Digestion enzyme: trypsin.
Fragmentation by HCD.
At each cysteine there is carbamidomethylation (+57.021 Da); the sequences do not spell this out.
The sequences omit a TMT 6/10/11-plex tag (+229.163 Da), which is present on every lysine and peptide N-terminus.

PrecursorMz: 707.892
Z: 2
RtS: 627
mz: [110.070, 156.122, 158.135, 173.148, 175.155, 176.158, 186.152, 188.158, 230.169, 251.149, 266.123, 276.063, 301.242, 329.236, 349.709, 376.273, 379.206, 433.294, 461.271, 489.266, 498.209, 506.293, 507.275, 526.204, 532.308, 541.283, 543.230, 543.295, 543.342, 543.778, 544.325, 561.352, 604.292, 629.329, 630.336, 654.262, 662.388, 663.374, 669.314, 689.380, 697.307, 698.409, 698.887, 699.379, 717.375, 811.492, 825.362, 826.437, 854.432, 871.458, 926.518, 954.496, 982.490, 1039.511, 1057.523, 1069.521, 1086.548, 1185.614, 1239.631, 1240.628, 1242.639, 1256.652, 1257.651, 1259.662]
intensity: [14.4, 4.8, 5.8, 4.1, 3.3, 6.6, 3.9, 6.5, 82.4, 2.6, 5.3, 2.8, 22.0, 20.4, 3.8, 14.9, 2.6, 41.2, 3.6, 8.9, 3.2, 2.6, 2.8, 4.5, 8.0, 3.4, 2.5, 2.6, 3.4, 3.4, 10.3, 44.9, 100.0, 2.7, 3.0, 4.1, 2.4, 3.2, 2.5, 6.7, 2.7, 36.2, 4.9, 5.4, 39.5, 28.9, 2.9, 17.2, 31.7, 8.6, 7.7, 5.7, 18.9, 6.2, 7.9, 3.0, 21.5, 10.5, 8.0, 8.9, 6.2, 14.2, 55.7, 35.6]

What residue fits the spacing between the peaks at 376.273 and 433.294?
Observed 57.021, residue mass 57.021, matched to glycine (G).

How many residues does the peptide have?
It contains 8 residues.

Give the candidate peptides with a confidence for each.
VCDLHQGK
Chance of being right: 0.99

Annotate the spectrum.
y1 376.273 | y2 433.294 | y3 561.352 | y4 698.409 | y4²⁺ 349.709 | y5 811.492 | y6 926.518 | y7 1086.548 | y7²⁺ 543.778 | b1 329.236 | b2 489.266 | b3 604.292 | b4 717.375 | b5 854.432 | b6 982.490 | b7 1039.511 | y3-H2O 543.342 | y3-NH3 544.325 | y7-NH3 1069.521 | a1 301.242 | a2 461.271 | a4 689.380 | a5 826.437 | a6 954.496 | precursor-H2O²⁺ 698.887 | precursor-NH3²⁺ 699.379 | internal LH 251.149 | internal HQ 266.123 | internal CD 276.063 | internal LHQ 379.206 | internal CDLH 526.204 | immonium H 110.070 | intact tag 230.169

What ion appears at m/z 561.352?
The ion at m/z 561.352 is y3, corresponding to the last 3 residues (QGK), charge 1+.

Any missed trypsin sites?
Zero.